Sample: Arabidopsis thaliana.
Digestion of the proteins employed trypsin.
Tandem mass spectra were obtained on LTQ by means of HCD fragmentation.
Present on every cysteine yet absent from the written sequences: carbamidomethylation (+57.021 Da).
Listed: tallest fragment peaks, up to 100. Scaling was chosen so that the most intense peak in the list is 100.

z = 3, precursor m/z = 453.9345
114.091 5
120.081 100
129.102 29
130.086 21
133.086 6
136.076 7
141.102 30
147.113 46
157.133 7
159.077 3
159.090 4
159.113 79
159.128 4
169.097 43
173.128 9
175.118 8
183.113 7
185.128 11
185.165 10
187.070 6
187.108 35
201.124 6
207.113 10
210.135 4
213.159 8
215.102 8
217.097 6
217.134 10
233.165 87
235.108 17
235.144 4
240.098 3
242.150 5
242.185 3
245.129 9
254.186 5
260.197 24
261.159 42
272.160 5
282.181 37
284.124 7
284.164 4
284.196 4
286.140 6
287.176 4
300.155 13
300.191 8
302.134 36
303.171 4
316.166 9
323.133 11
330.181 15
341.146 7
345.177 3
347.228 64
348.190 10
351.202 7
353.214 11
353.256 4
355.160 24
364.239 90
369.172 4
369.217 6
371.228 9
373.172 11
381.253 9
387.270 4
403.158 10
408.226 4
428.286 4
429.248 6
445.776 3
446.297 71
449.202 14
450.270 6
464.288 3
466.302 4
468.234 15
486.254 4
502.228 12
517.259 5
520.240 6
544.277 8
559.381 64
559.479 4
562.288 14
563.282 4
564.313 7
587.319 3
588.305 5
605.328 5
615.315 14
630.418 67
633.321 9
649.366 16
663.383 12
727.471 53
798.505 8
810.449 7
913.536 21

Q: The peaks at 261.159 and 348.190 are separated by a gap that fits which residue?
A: The residue mass of serine (S) is 87.032, which matches the gap of 87.031.

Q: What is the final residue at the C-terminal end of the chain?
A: Lysine (K)

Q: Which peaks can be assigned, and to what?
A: 120.081 = imm(F), 364.239 = y_7(2+), 233.165 = a_2, 159.113 = SV-CO internal, 446.297 = y_4, 630.418 = y_6, 347.228 = y_3, 559.381 = y_5, 727.471 = y_7, 147.113 = y_1, 169.097 = AP internal, 261.159 = b_2, 282.181 = PAI internal, 302.134 = SVD internal, 187.108 = SV internal, 141.102 = AP-CO internal, 129.102 = y_1-H2O, 355.160 = DAPA internal, 260.197 = y_2, 913.536 = y_9, 130.086 = y_1-NH3, 235.108 = FS internal, 330.181 = b_3-H2O, 449.202 = FSVD internal, 615.315 = b_6-H2O, 562.288 = b_5, 185.128 = AI internal, 373.172 = SVDA internal, 348.190 = b_3, 185.165 = IV-CO internal, 207.113 = FS-CO internal, 633.321 = b_6, 173.128 = SL-CO internal, 371.228 = AIVS internal, 544.277 = b_5-H2O, 798.505 = y_8, 300.191 = IVS internal, 213.159 = IV internal, 215.102 = VD internal, 284.124 = DAP internal, 183.113 = SL-H2O internal, 157.133 = AI-CO internal, 429.248 = b_4-H2O, 217.097 = FS-H2O internal, 201.124 = SL internal, 187.070 = DA internal, 286.140 = VDA internal, 605.328 = a_6, 284.196 = AIV internal, 428.286 = y_4-H2O, 242.185 = y_2-H2O, 159.077 = DA-CO internal

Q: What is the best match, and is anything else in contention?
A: IFSVDAPAIVSLK (0.99)